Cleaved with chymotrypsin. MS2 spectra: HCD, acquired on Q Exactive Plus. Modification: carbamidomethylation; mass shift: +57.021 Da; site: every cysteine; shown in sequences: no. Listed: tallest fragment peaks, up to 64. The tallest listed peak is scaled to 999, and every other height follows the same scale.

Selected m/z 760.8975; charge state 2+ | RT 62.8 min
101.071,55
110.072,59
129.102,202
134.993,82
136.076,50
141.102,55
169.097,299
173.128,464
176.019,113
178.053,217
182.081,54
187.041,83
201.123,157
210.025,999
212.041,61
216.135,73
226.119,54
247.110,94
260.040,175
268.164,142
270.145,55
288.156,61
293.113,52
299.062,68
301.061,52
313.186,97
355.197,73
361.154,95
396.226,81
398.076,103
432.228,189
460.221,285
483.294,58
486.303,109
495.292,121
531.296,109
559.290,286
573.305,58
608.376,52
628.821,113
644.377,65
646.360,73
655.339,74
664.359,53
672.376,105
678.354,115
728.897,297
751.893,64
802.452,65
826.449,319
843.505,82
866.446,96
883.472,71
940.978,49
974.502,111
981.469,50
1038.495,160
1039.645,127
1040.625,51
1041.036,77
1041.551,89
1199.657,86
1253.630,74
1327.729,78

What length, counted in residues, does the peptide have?
Length: 15 residues.

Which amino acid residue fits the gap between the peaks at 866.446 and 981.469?
A difference of 115.023 is observed; it matches aspartate (D), residue mass 115.027.

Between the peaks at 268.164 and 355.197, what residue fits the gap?
Gap of 87.033 observed, consistent with residue mass 87.032 for serine (S).

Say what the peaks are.
866.446 = y_8, 981.469 = y_9 +D, 1038.495 = y_10 +G, 1253.630 = y_12 +SK, 169.097 = b_2 +PA, 268.164 = b_3 +V, 355.197 = b_4 +S, 483.294 = b_5 +K, 655.339 = b_7 +GD, 628.821 = b_13^2, 678.354 = b_14^2 +V, 802.452 = y_8-CH4SO, 974.502 = y_10-CH4SO, 141.102 = a_2, 728.897 = precursor-CH4SO^2, 751.893 = precursor-H2O^2

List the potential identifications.
PAVSKGDGM(ox)RGLAVF
Match confidence: 0.99
Alternative assignments: none in contention

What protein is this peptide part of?
AP-2 complex subunit alpha-1 (AP2A1, O95782), residues 2 to 16 (shared; other genes: 1).

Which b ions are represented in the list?
b2, b3, b4, b5, b7, b13 and b14.

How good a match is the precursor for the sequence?
-0.8 ppm, based on a calculated m/z of 760.8981.

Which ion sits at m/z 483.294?
m/z 483.294 is b_5: the first 5 residues (PAVSK), charge 1+.